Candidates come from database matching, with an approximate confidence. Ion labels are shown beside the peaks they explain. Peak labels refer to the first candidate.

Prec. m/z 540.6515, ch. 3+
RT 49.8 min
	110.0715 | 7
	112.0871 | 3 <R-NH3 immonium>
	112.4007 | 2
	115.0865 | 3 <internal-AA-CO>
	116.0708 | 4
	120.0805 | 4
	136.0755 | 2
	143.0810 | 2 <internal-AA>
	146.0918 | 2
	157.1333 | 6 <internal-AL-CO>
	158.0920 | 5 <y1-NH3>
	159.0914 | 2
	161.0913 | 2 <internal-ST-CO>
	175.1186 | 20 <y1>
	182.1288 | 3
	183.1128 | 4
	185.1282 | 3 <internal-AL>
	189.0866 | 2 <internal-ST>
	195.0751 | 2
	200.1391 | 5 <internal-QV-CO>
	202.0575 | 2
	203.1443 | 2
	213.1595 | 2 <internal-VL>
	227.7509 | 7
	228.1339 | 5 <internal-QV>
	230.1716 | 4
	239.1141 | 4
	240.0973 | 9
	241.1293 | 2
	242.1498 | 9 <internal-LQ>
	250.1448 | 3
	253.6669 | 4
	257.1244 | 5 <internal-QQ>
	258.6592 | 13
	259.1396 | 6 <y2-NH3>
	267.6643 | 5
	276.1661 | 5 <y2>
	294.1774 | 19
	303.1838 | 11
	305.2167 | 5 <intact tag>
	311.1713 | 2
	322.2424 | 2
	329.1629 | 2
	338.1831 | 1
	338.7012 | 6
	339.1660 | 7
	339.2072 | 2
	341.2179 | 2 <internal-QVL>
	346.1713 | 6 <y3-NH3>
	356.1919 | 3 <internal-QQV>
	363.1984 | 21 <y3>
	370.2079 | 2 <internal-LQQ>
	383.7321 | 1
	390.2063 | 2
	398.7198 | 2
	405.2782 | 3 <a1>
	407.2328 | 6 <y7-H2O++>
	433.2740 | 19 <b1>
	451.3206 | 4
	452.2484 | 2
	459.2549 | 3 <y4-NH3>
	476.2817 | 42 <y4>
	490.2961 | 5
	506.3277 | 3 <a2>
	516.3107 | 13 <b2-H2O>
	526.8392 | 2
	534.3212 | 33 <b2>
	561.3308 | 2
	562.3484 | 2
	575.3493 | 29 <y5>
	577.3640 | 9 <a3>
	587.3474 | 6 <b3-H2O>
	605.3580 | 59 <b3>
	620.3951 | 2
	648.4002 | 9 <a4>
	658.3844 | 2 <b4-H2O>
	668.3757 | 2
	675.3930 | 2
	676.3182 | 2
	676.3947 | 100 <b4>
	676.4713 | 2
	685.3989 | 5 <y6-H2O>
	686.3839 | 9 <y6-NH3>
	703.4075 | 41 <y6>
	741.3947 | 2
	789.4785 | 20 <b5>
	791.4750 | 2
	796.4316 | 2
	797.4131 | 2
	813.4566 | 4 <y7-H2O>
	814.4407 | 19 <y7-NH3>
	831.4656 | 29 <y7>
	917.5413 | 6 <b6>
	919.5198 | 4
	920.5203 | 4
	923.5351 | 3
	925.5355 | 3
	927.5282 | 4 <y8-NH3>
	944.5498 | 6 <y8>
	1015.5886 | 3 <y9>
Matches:
* [TMTpro]-QTAALQQVLSTR	almost certain
PTMs: a TMTpro tag on the N-terminus
Chemical formula: C63[13C]7H123N19[15N]2O22
Calculated monoisotopic mass: 1618.9327 Da
Matched intensity: 76%
Protein: Mediator of RNA polymerase II transcription subunit 16 (MED16, Q9Y2X0)
Protein positions: 514-525
Taxon: Homo sapiens
Residues the ladder does not order: none

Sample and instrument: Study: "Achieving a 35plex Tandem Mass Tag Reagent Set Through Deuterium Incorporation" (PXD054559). Source organism: Homo sapiens. Experimental condition: material: cells. Protein digestion was performed with trypsin. Fragmentation | HCD.